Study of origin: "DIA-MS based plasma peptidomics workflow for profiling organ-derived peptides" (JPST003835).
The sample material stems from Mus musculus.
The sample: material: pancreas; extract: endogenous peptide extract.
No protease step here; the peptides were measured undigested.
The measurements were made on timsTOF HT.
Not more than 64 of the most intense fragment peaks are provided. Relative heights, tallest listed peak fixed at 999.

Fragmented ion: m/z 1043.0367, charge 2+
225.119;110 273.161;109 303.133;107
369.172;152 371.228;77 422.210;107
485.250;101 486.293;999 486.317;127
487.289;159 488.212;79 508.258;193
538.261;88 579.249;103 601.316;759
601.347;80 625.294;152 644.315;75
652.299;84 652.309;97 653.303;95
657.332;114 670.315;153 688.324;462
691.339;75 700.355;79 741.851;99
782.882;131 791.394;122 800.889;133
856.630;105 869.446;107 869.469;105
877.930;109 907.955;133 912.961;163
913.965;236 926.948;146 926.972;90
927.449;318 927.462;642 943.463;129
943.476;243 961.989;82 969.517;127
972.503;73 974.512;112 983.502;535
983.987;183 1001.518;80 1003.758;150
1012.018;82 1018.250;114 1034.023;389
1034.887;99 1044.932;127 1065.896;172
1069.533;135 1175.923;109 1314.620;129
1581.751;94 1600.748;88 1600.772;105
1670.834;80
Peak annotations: [(486.293, "y5+"), (601.316, "y6+"), (688.324, "b9+"), (943.463, "b12+"), (1314.620, "b16+"), (926.972, "b22++"), (983.502, "b23++"), (371.228, "y4-H2O+"), (670.315, "b9-H2O+"), (1581.751, "b19-H2O+"), (791.394, "b19-H2O++"), (974.512, "b23-H2O++"), (1034.023, "parent-H2O++")]
Proposed peptide: SLAGSSGGAPASGSRAAVDPGVLT, 90%
Modified residues: none
Elemental formula: C86H145N27O33
Theoretical neutral mass: 2084.0498 Da
Error: +4.3 ppm
Bonds covered: 7 of 23
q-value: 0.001
Protein match: Beta-1,3-N-acetylglucosaminyltransferase lunatic fringe (Lfng, O09010)
Location: 44-67
Taxon: Mus musculus
Neutral mass: 2084.059 Da
Residues whose order the peaks leave open: S1-A9, P10-S12, G13-A16, A17-V18, P20-V22